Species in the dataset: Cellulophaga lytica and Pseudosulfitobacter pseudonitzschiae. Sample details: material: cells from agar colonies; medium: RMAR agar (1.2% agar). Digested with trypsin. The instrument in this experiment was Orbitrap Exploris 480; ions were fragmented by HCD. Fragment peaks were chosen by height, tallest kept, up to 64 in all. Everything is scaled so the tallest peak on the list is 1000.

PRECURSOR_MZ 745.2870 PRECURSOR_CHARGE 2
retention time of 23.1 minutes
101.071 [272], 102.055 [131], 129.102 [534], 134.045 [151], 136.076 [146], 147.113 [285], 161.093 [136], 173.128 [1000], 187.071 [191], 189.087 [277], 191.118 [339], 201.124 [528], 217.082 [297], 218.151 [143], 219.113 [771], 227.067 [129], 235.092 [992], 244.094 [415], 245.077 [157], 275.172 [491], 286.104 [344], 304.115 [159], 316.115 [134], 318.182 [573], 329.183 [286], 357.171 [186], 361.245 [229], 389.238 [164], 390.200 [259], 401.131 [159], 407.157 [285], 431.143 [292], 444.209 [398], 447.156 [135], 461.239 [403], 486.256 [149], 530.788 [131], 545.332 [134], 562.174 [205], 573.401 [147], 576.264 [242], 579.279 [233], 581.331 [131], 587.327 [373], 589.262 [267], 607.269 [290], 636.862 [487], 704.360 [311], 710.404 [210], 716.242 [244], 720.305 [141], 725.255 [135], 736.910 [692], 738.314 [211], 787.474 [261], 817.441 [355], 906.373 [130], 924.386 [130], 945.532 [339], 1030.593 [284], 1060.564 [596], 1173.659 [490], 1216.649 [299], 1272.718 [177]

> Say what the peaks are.
y1 +D 134.045
y2 +T 235.092
b2 +TV 201.124
b3 +Q 329.183
b4 +D 444.209
b5 +Y 607.269
b6 +M 738.314
b8 +GE 924.386
y2-H2O 217.082
y3-H2O 304.115
b5-H2O 589.262
b6-H2O 720.305
b8-H2O 906.373
a2 173.128
a5 579.279
internal-GEE 316.115
internal-QDY 407.157
internal-GEED 431.143
internal-MGEE 447.156
Q immonium 101.071
E immonium 102.055
Y immonium 136.076

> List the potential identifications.
TVQDYMGEEDSTD, 99%
Another precursor seems to contribute: AFVLDKLKDANGAK, 2+, precursor 745.42. Ions: y1 147.113, y2 218.151, b2 219.113, y3 275.172, b3 318.182, b7 787.474, b9 1030.593